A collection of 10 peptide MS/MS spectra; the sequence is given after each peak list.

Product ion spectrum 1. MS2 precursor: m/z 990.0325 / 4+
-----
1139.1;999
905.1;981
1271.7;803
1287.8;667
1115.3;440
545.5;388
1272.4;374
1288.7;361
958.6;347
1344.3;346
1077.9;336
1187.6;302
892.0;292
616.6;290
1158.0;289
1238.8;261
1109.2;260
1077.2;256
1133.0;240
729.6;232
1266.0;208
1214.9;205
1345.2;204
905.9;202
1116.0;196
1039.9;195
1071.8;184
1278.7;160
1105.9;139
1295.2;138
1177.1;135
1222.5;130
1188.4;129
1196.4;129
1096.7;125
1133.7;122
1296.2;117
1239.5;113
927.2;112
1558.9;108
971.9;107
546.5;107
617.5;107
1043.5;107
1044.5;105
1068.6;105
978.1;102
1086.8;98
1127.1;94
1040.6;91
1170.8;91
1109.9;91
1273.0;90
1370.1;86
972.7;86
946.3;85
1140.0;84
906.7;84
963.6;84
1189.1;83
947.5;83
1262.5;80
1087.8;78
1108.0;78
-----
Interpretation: KGVLYTSYGPGFVPEDTIVHIVSILNADELIAGGGGAVK (strong, 90%)
Chemical formula: C181H286N44O55; Matched intensity: 19%; Backbone bonds with an ion: 6 of 38; Order not fixed by the main ion series: K1-V13, P14-L25, N26-A27, D28-L30, G33-K39
Identified fragments: 1271.7 y14; 545.5 y7; 1187.6 b22(2+) or y35(3+); 616.6 y8; 729.6 y9; 1295.2 y26(2+); 546.5 y7 13C; 617.5 y8 13C; 1086.8 y12; 1087.8 y12 13C

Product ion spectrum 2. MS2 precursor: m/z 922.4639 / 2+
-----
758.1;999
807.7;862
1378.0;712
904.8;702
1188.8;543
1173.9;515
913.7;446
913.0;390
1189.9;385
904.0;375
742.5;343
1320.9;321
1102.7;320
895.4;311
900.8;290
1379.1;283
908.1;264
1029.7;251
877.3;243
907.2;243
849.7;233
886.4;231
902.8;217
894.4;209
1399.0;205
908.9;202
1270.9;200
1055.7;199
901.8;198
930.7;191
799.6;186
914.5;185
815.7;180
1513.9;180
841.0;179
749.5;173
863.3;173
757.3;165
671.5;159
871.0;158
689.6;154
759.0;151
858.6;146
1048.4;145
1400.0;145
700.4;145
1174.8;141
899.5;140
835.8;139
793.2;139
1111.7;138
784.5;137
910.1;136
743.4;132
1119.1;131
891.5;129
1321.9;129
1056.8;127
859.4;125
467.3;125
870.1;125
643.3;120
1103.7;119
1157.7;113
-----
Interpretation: TEVHGFAGDDQLKDALK (very strong, 99%)
Chemical formula: C80H126N22O28; Matched intensity: 47%; Backbone bonds with an ion: 13 of 16; Order not fixed by the main ion series: T1-E2, A15-K17
Identified fragments: 758.1 y14(2+); 807.7 y15(2+); 1378.0 y13; 1173.9 y11; 913.7 parent-18(2+); 742.5 b7; 1320.9 y12; 1102.7 y10; 1379.1 y13 13C; 1029.7 b10; 1399.0 b13; 1270.9 b12; 930.7 y8; 799.6 b8; 815.7 y7; 1513.9 b14; 671.5 b6; 689.6 y13(2+); 1400.0 b13 13C; 1174.8 y11 13C; 743.4 b7 13C; 1321.9 y12 13C; 467.3 b4; 1103.7 y10 13C; 1157.7 b11

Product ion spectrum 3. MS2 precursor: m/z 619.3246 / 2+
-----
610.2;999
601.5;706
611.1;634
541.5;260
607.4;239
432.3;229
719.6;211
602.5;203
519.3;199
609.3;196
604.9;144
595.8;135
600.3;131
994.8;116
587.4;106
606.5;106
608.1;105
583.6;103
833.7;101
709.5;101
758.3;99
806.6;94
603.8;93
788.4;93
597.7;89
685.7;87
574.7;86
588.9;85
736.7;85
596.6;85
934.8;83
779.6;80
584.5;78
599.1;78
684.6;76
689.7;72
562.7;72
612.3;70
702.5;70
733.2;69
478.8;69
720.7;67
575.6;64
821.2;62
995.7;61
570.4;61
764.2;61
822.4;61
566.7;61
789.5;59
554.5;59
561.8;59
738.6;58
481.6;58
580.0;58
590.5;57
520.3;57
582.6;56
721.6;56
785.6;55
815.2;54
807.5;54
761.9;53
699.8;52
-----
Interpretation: GVFTNVTSPSTK (very strong, 99%)
Chemical formula: C54H88N14O19; Matched intensity: 40%; Backbone bonds with an ion: 4 of 11; Order not fixed by the main ion series: G1-V2, N5-S8, P9-K12
Identified fragments: 610.2 parent-18(2+); 601.5 b6-17; 541.5 y10(2+); 432.3 y4; 719.6 y7 or b7; 602.5 b6-17 13C; 519.3 b5 or y5; 833.7 y8; 806.6 b8; 788.4 b8-18; 934.8 y9; 807.5 b8 13C

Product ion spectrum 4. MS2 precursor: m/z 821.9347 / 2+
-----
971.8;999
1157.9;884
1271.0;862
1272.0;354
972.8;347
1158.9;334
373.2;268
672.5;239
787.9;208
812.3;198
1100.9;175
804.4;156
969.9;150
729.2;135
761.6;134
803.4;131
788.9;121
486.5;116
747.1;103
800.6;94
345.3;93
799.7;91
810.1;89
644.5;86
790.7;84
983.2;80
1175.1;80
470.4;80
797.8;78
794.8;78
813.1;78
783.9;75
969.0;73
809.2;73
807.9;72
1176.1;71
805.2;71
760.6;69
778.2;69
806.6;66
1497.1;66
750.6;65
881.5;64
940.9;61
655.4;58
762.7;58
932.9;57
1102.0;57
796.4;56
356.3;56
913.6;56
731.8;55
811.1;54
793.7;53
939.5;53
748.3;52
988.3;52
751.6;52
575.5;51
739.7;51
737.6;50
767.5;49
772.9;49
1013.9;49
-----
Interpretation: WWIGEPIWETVVK (very strong, 99%)
Chemical formula: C82H115N17O19; Matched intensity: 59%; Backbone bonds with an ion: 8 of 12; Order not fixed by the main ion series: P6-I7, E9-V12
Identified fragments: 971.8 y8; 1157.9 y10; 1271.0 y11; 1272.0 y11 13C; 972.8 y8 13C; 1158.9 y10 13C; 373.2 b2; 672.5 b5; 1100.9 y9; 729.2 y12(2+); 761.6 y6; 486.5 b3; 345.3 a2 or y3; 644.5 a5; 1497.1 b12; 762.7 y6 13C; 1102.0 y9 13C; 575.5 y5

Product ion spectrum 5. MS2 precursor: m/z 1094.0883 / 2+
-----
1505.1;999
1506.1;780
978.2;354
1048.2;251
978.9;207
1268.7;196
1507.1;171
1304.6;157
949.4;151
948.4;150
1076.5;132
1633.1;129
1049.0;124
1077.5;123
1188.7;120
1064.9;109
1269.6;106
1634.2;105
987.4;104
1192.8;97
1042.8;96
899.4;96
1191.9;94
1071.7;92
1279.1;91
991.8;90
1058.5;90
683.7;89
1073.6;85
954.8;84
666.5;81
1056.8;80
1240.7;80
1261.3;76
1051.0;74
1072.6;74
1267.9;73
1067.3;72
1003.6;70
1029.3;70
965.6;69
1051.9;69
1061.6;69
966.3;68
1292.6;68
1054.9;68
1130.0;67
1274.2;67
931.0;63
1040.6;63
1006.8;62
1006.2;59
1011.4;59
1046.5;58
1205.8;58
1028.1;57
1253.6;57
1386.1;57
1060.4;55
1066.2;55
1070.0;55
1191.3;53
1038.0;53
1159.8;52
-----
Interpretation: TLLNLQPESSIQEAIQGFAK (strong, 90%)
Chemical formula: C97H159N25O32; Matched intensity: 41%; Backbone bonds with an ion: 6 of 19; Order not fixed by the main ion series: T1-L2, L3-L5, P7-E8, S10-I11, Q12-K20
Identified fragments: 1505.1 y14; 1506.1 y14 13C; 978.2 y18-18(2+); 978.9 b9-18; 1633.1 y15; 1634.2 y15 13C; 987.4 y18(2+); 1191.9 y11; 1279.1 y12; 991.8 y9; 683.7 b6; 666.5 b6-17

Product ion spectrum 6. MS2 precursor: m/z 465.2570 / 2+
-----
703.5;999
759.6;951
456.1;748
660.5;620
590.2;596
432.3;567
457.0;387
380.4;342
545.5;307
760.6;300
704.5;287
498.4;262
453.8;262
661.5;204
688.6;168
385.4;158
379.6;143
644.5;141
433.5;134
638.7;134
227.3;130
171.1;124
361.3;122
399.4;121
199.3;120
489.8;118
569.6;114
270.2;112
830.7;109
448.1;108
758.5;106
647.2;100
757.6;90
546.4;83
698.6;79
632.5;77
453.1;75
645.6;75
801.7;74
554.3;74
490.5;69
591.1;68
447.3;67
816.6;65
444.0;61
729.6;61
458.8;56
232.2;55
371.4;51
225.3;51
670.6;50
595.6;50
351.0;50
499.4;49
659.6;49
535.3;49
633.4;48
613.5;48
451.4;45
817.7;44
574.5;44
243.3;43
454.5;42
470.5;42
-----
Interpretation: VAVDIAEGR (very strong, 99%)
Chemical formula: C39H68N12O14; Matched intensity: 50%; Backbone bonds with an ion: 7 of 8; Order not fixed by the main ion series: G8-R9
Identified fragments: 759.6 y7; 456.1 parent-18(2+); 660.5 y6; 432.3 y4; 380.4 y7(2+); 545.5 y5; 760.6 y7 13C; 498.4 b5; 661.5 y6 13C; 385.4 b4; 433.5 y4 13C; 171.1 b2; 361.3 y3; 569.6 b6; 270.2 b3; 830.7 y8; 546.4 y5 13C; 698.6 b7; 232.2 y2; 499.4 b5 13C; 470.5 a5

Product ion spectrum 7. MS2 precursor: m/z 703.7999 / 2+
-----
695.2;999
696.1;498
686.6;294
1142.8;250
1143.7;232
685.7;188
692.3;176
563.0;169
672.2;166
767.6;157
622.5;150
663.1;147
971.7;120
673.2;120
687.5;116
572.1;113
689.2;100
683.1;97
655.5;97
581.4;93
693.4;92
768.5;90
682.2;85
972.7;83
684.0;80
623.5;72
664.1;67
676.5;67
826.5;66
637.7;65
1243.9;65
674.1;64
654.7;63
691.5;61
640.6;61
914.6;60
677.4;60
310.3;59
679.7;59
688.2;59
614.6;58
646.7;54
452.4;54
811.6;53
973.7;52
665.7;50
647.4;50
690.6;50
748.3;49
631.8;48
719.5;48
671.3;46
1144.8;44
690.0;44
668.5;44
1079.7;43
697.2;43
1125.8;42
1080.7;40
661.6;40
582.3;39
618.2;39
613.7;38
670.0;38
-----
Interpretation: YTGNGM[Oxidation]ADEAAYK (very strong, 99%)
Chemical formula: C59H87N15O23S; Matched intensity: 39%; Backbone bonds with an ion: 7 of 12; Order not fixed by the main ion series: Y1-T2, G3-N4, A7-D8, Y12-K13
Identified fragments: 695.2 parent-18(2+); 1142.8 y11; 563.0 y11-18(2+); 767.6 y7; 622.5 y12(2+) or b6-18; 971.7 y9; 572.1 y11(2+); 581.4 y5; 768.5 y7 13C; 972.7 y9 13C; 826.5 b8; 640.6 b6; 914.6 y8; 310.3 y2; 452.4 y4; 1079.7 b11-18; 1125.8 y11-17; 582.3 y5 13C

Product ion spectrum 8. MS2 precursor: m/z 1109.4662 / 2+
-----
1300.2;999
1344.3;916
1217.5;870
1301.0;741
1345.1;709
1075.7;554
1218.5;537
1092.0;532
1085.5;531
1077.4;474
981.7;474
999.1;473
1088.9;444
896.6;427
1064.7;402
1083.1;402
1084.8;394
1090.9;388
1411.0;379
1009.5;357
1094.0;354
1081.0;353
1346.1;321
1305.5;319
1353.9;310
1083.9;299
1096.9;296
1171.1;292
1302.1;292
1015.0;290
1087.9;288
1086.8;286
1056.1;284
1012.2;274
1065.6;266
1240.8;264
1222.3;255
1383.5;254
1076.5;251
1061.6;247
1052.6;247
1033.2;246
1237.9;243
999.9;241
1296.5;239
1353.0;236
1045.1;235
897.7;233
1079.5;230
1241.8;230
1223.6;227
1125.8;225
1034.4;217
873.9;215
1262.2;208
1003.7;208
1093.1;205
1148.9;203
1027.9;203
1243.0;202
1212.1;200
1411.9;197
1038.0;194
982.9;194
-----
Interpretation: NSWGESFGLDGYFYMEMGK (strong, 90%)
Chemical formula: C101H136N22O31S2; Matched intensity: 2%; Backbone bonds with an ion: 1 of 18; Order not fixed by the main ion series: S2-K19
Identified fragments: 1052.6 y18(2+); 1296.5 b12-17

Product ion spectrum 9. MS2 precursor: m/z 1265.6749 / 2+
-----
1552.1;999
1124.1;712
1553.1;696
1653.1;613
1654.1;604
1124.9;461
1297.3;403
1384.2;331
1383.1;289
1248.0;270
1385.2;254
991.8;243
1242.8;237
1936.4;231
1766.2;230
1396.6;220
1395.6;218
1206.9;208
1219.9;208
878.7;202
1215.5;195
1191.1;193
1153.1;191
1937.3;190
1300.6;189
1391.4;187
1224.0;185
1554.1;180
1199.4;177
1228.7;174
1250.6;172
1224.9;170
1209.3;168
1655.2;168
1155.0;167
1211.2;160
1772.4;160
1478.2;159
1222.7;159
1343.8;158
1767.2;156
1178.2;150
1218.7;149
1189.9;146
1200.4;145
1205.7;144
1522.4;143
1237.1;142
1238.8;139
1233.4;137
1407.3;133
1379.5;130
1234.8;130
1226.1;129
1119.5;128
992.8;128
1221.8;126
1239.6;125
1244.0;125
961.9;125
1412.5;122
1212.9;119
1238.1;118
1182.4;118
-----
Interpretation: EPIGVVGLITPWNYPLLM[Oxidation]STWK (strong, 90%)
Chemical formula: C121H184N26O31S; Matched intensity: 33%; Backbone bonds with an ion: 7 of 21; Order not fixed by the main ion series: E1-P2, I3-V6, G7-L8, P11-N13, P15-K22
Identified fragments: 1552.1 y12; 1553.1 y12 13C; 1653.1 y13; 1654.1 y13 13C; 991.8 y8; 1936.4 y16; 1766.2 y14; 878.7 b9; 1153.1 y20(2+); 1937.3 y16 13C; 1155.0 y9; 1767.2 y14 13C; 992.8 y8 13C; 961.9 b10-18

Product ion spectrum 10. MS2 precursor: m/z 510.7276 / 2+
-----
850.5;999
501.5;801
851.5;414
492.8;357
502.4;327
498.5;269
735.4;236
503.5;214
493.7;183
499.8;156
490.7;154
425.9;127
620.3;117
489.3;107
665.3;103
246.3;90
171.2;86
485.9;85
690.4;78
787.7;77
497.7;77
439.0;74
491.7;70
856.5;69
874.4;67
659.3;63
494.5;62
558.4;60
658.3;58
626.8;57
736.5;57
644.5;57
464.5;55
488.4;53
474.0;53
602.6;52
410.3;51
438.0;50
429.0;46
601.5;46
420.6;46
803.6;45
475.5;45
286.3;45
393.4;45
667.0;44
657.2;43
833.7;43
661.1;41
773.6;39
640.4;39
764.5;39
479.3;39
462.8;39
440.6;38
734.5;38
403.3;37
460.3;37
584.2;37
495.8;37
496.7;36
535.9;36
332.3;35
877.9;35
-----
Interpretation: GLDDDQETK (very strong, 99%)
Chemical formula: C40H65N11O20; Matched intensity: 41%; Backbone bonds with an ion: 4 of 8; Order not fixed by the main ion series: G1-L2, D5-T8
Identified fragments: 850.5 y7; 501.5 parent-18(2+); 851.5 y7 13C; 735.4 y6; 425.9 y7(2+); 620.3 y5; 171.2 b2; 874.4 b8; 736.5 y6 13C; 286.3 b3

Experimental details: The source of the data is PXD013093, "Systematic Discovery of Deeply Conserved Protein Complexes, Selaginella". The analysed material came from Selaginella moellendorffii. The digesting enzyme was trypsin. The measurements were made on Orbitrap Fusion Lumos. Expect fragment mass errors of up to 0.5 m/z.